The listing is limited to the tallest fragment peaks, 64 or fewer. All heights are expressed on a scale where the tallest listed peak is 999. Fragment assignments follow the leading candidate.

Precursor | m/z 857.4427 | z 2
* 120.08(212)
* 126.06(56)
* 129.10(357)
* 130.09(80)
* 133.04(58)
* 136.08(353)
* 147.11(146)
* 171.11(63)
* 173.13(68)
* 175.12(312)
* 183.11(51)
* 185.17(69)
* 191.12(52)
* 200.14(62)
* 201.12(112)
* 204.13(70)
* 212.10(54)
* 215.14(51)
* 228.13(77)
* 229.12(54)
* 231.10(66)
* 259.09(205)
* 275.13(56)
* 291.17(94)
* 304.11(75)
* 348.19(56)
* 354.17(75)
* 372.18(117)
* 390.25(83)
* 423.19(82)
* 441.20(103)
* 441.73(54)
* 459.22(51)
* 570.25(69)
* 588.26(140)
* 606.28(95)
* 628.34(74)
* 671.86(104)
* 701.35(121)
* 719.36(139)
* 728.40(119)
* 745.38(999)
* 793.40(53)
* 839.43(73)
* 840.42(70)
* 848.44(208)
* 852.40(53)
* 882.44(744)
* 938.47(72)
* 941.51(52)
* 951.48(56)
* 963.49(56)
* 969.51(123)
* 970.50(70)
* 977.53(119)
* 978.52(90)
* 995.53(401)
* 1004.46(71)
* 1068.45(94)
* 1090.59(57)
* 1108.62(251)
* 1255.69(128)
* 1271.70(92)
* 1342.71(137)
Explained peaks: 175.12 [y1 +R]; 390.25 [y3 +SK]; 745.38 [y6 +PEE]; 882.44 [y7 +H]; 441.73 [y7++]; 995.53 [y8 +L]; 1108.62 [y9 +L]; 1255.69 [y10 +F]; 628.34 [y10++]; 1342.71 [y11 +S]; 671.86 [y11++]; 728.40 [y12++ +L]; 259.09 [b2 +EE]; 372.18 [b3 +L]; 606.28 [b5 +SF]; 719.36 [b6 +L]; 969.51 [b8 +LH]; 977.53 [y8-H2O]; 1090.59 [y9-H2O]; 354.17 [b3-H2O]; 441.20 [b4-H2O]; 588.26 [b5-H2O]; 701.35 [b6-H2O]; 951.48 [b8-H2O]; 231.10 [a2]; 941.51 [a8]; 848.44 [prec-H2O++]; 173.13 [internal-LS-CO]; 183.11 [internal-LS-H2O]; 201.12 [internal-LS]; 348.19 [internal-LSF]; 120.08 [imm F]
Best match: EELSFLLHPEESKR
Conf.: 0.99
Not ruled out: n/a
Formula: C76H120N20O25 | Matched intensity: 66% | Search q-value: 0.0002 | Order not shown by the fragments: P9-E11, S12-K13

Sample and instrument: Organism of origin: Pocillopora acuta. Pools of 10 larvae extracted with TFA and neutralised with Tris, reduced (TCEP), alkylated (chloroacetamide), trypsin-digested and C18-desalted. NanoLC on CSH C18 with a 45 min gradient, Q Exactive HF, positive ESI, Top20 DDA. The protease here was trypsin. For these measurements the instrument was Q Exactive HF and fragmentation was done by HCD.